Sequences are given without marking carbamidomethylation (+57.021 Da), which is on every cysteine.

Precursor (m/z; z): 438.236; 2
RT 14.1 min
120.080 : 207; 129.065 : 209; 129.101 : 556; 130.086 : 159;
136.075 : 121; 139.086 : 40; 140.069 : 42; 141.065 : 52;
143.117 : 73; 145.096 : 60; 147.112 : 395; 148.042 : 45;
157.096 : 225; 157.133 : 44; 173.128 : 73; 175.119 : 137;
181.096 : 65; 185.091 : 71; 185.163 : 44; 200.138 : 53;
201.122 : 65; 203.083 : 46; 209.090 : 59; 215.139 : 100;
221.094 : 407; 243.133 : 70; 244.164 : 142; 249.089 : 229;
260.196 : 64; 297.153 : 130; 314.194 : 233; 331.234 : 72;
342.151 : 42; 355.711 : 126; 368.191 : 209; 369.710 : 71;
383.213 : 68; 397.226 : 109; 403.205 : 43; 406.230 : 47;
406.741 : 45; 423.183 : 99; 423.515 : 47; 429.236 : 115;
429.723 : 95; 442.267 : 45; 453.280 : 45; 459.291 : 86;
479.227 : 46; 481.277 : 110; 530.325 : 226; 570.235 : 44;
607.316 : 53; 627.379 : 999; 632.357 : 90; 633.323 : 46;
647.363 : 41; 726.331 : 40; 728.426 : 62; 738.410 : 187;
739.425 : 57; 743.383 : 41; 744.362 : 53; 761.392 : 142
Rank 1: M(+15.99)TPAQALK
Estimated probability: 0.99
Modifications: oxidation on M1
Calculated monoisotopic mass: 874.4582 Da
Bonds covered: 7 of 7
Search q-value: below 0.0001
Protein match: Dual specificity tyrosine-phosphorylation-regulated kinase mbk-2 (mbk-2, Q9XTF3)
Residues: 763-770
Matched peaks: 147.112 = y1+, 260.196 = y2+, 331.234 = y3+, 459.291 = y4+, 530.325 = y5+, 627.379 = y6+, 314.194 = y6++, 728.426 = y7+, 249.089 = b2+, 129.101 = y1-H2O+, 130.086 = y1-NH3+, 442.267 = y4-NH3+, 355.711 = y7-H2O++, 185.091 = b2-CH4SO+, 221.094 = a2+, 429.723 = prec-NH3++, 297.153 = internal PAQ, 368.191 = internal PAQA, 481.277 = internal PAQAL

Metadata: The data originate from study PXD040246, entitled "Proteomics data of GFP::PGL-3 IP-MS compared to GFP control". The sample material stems from Caenorhabditis elegans. Recorded for this sample: material: embryos; treatment: heat stress (26 °C); extract: GFP-Trap immunoprecipitation. The proteins underwent trypsin digestion. Fragment spectra were generated by HCD and measured on Orbitrap Exploris 480.